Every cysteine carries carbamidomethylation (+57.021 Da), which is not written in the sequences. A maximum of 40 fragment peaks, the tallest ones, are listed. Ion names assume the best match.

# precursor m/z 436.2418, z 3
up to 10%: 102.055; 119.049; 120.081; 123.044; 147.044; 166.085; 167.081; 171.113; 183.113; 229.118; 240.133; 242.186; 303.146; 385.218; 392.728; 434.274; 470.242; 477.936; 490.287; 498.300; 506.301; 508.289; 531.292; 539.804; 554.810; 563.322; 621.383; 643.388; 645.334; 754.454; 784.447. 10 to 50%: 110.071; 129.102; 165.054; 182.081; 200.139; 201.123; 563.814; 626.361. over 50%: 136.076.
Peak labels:
ion	m/z
y1 +Y	182.081
y9²⁺	539.804
b2 +DI	229.118
b3 +R	385.218
b4 +I	498.300
b5 +Q	626.361
b6 +K	754.454
b7²⁺ +I	434.274
b9²⁺ +GS	506.301
b10²⁺ +N	563.322
y9-NH3²⁺	531.292
b10-NH3²⁺	554.810
a2	201.123
IG internal	171.113
KI internal	242.186
imm Y	136.076
Assignment: DIRIQKIGSNY 0.99
Modified residues: none
Mass error: -0.4 ppm
Share of listed intensity explained: 53%
Cleavages seen: 8 of 10
Protein match: Synapsin-3 (SYN3, O14994)
Protein positions: 292-302
Organism: Homo sapiens
Measured neutral mass: 1305.704 Da

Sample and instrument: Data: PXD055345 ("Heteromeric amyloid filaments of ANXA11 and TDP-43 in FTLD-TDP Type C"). organism=Homo sapiens. Sample details: material: prefrontal cortex, sarkosyl-insoluble filament extract; clinical group: FTLD-TDP type C; extract: sarkosyl-insoluble, chymotrypsin digest; fraction: 4. Digestion of the proteins employed chymotrypsin. Instrument: Q Exactive Plus (fragmentation by HCD).